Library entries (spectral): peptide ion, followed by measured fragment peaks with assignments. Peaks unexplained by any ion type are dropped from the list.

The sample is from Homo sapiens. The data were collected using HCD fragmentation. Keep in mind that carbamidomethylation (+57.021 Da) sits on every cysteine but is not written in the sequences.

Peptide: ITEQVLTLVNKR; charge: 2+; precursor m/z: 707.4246
-----
    101.07: 147 immonium Q
    102.06: 91 immonium E
    175.12: 317 y1
    187.14: 193 a2
    197.13: 243 b2-18
    200.14: 121 int. QV-28
    215.14: 218 b2
    228.14: 121 int. QV
    231.10: 101 int. TE
    240.10: 150 int. EQ-18
    258.11: 174 int. EQ
    326.17: 137 b3-18
    359.16: 225 int. TEQ
    417.26: 125 y3
    458.23: 118 int. TEQV
    472.24: 143 b4
    516.33: 184 y4
    527.33: 94 y9-17^2+
    571.31: 90 b5
    629.41: 205 y5
    650.88: 94 y11^2+
    730.46: 654 y6
    843.54: 1000 y7
    942.61: 489 y8
    1070.67: 276 y9
    1199.72: 207 y10
-----
Confidence: confident, 99%

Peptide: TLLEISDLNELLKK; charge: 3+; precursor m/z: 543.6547
-----
    129.10: 13 y1-18
    147.11: 15 y1
    187.14: 511 a2
    215.14: 284 b2
    243.13: 90 int. LE
    275.21: 18 y2
    328.22: 24 b3
    356.22: 16 int. LLE
    429.28: 16 y7^2+
    457.27: 11 b4
    472.28: 20 y12^3+
    501.37: 13 y4
    509.97: 12 y13^3+
    530.31: 54 y9^2+
    537.65: 20 parent-18^3+
    586.85: 171 y10^2+
    642.36: 74 y11-18^2+
    651.37: 216 y11^2+
    707.91: 1000 y12^2+
    744.46: 24 y6
    764.45: 51 y13^2+
    857.54: 17 y7
    972.58: 25 y8
    1059.60: 70 y9
    1172.69: 39 y10
-----
Confidence: confident, 99%

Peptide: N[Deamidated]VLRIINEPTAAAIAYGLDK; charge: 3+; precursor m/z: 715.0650
-----
    129.10: 176 y1-18
    136.08: 229 immonium Y
    147.11: 90 y1
    171.11: 55 int. GL
    199.18: 134 int. II-28
    201.12: 197 int. LD-28
    216.10: 46 int. NE-28
    227.18: 47 int. II
    229.12: 163 int. LD
    244.09: 51 int. NE
    262.14: 130 y2
    375.22: 50 y3
    432.24: 176 y4
    477.28: 86 b8^2+
    567.32: 124 b10-18^2+
    576.32: 108 b10^2+
    595.31: 379 y5
    597.37: 132 b5
    602.84: 198 b11-18^2+
    638.35: 48 b12-18^2+
    666.35: 565 y6
    710.46: 287 b6
    779.43: 366 y7
    824.50: 367 b7
    850.46: 444 y8
    921.50: 389 y9
    925.55: 198 a8
    953.54: 1000 b8
    992.55: 239 y10
    1093.59: 141 y11
    1151.64: 46 b10
    1190.65: 149 y12
-----
Confidence: confident, 98%